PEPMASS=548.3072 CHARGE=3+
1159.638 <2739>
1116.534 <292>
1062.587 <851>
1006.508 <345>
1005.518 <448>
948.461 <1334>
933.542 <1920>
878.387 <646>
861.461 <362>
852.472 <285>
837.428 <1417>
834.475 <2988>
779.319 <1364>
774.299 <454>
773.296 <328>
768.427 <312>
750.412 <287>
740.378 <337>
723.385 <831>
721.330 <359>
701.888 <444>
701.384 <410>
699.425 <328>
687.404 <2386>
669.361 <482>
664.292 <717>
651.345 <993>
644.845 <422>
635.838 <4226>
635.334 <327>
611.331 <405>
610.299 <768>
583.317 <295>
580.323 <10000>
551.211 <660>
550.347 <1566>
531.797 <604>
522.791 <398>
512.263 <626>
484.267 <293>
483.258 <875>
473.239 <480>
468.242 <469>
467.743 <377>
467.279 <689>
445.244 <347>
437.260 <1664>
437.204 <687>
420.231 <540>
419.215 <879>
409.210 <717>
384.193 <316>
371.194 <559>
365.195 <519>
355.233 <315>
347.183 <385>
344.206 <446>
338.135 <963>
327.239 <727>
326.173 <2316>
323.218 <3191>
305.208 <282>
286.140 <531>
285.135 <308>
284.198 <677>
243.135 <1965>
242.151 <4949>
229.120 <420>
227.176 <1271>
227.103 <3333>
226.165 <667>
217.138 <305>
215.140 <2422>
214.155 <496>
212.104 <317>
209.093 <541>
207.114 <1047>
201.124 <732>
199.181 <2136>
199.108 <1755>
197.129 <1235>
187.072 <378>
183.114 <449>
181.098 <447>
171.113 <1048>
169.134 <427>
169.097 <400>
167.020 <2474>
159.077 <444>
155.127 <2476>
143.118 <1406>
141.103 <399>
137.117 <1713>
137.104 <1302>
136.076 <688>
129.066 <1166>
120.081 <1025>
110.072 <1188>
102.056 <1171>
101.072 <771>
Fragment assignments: y10²⁺ at 580.323, b3 at 242.151, y11-H2O²⁺ at 635.838, internal EP at 227.103, y3 at 323.218, y7 at 834.475, y10 at 1159.638, y1 at 155.127, internal LE-CO at 215.140, y6 at 687.404, internal PEV at 326.173, internal LL-CO at 199.181, internal LE at 243.135, y8 at 933.542, internal EP-CO at 199.108, y1-H2O at 137.117, y4 at 437.260, y5 at 550.347, internal GL-CO at 143.118, internal LL at 227.176, imm. H at 110.072, imm. E at 102.056, b2 at 129.066, internal GL at 171.113, imm. F at 120.081, y9 at 1062.587, internal PEVFHL at 723.385, a2 at 101.072, internal PEVFH at 610.299, internal EV-CO at 201.124, a4 at 327.239, y8²⁺ at 467.279, internal GLL at 284.198, y2 at 226.165, internal FHLN at 512.263, y9²⁺ at 531.797, internal EP-H2O at 209.093, y4-NH3 at 420.231, internal HLN at 365.195, a3 at 214.155, internal PEVF at 473.239, y6²⁺ at 344.206, y12²⁺ isotope at 701.888, y11²⁺ at 644.845, internal EV at 229.120, y12²⁺ at 701.384, internal PA at 169.097, internal PA-CO at 141.103, y9-H2O²⁺ at 522.791, internal NP at 212.104, b4 at 355.233, internal FH at 285.135, y3-H2O at 305.208
Best hit: AGLLEPEVFHLNPAK(+8.01)
Estimated probability: 0.99
PTMs: a heavy SILAC label on K15; Mass error: +1.7 ppm; Bond coverage: 13 of 14; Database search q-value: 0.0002; Source protein: Carnitine O-palmitoyltransferase 2, mitochondrial (CPT2, P23786); Residues: 168-182; Taxon: Homo sapiens; Neutral mass: 1641.900 Da; Order not fixed by the main ion series: A1-G2

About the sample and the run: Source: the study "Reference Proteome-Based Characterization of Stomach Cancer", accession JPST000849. Sample from Homo sapiens. Proteins were digested with trypsin. Which instrument and fragmentation? Q Exactive and HCD.